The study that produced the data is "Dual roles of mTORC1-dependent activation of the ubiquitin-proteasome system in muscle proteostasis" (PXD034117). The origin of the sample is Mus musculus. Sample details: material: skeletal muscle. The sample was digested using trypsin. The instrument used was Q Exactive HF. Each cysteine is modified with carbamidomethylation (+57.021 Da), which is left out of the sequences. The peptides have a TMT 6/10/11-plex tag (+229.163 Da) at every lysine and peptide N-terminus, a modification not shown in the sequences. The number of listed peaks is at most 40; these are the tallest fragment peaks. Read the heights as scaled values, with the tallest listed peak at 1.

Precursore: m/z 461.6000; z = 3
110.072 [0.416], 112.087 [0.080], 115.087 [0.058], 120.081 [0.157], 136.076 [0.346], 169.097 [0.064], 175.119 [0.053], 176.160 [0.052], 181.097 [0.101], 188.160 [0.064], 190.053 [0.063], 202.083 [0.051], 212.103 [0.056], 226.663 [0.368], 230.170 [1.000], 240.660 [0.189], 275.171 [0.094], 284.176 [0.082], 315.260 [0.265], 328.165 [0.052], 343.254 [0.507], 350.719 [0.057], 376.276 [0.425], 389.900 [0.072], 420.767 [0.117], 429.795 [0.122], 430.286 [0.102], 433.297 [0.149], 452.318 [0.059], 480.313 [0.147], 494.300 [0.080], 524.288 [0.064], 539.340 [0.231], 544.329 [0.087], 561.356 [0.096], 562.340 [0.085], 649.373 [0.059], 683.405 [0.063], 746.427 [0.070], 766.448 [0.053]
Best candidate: LHSNYYK (very high)
Chemical formula: C59[13C]8H101N13[15N]2O16; Matched intensity: 61%; Backbone bonds with an ion: 5 of 6; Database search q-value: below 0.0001; Organism: Mus musculus
Peak identities:
376.28	y1
539.34	y2
343.25	b1
480.31	b2
240.66	b2 2+
284.18	b3 2+
275.17	b3-H2O 2+
315.26	a1
452.32	a2
202.08	int(SN)
110.07	H immonium
136.08	Y immonium
230.17	whole tag